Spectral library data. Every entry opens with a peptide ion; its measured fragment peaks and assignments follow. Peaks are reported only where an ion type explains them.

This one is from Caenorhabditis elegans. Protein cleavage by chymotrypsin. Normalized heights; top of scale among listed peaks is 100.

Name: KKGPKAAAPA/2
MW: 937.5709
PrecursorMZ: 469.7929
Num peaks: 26
101.107 1 a1
155.081 2 internal GP
169.097 3 y2-H2O
187.108 100 y2
226.155 6 internal PK
240.171 2 b2-NH3
257.197 4 b2
258.145 5 y3
283.177 6 internal KGP
297.193 3 b3-NH3
314.219 2 b3
342.214 2 internal KAAA
368.230 3 b8-NH3++
416.756 1 b9-NH3++
439.266 4 internal PKAAA
539.367 2 b5
592.393 4 b6-H2O
610.404 3 b6
653.445 1 a7
663.431 3 b7-H2O
681.440 7 b7
682.388 6 y8
724.482 7 a8
734.467 4 b8-H2O
752.478 45 b8
810.483 6 y9
Match probability: 99%

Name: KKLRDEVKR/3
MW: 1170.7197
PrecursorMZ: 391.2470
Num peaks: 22
112.087 3 immonium R-NH3
129.102 33 b2++
157.109 2 y1-H2O
175.119 37 y1
245.077 1 internal DE
286.188 3 y2-NH3
303.215 5 y2
398.288 2 internal KLR
402.283 8 y3
449.267 2 y7-H2O++
514.262 3 internal LRDE
531.326 10 y4
628.342 3 y5-H2O
646.352 12 y5
785.428 6 y6-NH3
802.454 4 y6
852.494 3 b7-NH3
869.520 15 b7
898.512 12 y7-NH3
915.539 45 y7
1025.623 13 y8-H2O
1043.634 100 y8
Match probability: 99%